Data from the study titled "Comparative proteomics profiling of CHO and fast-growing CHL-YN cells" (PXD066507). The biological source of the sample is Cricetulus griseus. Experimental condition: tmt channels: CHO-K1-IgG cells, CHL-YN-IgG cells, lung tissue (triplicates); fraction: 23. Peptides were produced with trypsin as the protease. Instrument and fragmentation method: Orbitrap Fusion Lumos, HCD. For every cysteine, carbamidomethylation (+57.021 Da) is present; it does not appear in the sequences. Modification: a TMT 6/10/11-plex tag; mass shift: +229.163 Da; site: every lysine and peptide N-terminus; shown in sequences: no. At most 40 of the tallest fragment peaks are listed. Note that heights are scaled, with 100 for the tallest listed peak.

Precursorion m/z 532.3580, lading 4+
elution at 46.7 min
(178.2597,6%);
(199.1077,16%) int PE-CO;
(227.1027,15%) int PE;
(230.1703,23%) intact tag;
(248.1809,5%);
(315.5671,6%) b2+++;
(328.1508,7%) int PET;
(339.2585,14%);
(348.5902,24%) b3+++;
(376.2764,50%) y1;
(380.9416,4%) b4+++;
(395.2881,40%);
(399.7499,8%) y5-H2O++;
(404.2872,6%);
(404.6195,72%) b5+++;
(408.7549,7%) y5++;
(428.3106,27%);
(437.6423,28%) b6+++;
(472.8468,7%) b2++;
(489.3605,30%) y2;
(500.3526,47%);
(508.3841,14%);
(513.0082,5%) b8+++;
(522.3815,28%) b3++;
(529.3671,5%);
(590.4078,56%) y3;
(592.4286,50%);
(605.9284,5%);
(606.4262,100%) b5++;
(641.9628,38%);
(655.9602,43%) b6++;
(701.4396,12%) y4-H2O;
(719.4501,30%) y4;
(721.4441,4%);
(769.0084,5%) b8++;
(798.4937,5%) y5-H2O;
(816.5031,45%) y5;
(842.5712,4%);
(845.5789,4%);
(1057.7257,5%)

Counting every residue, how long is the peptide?
Number of residues: 11.

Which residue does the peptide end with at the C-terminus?
Lysine, symbol K.

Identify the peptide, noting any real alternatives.
KKVPAVPETLK
Posterior probability: 0.99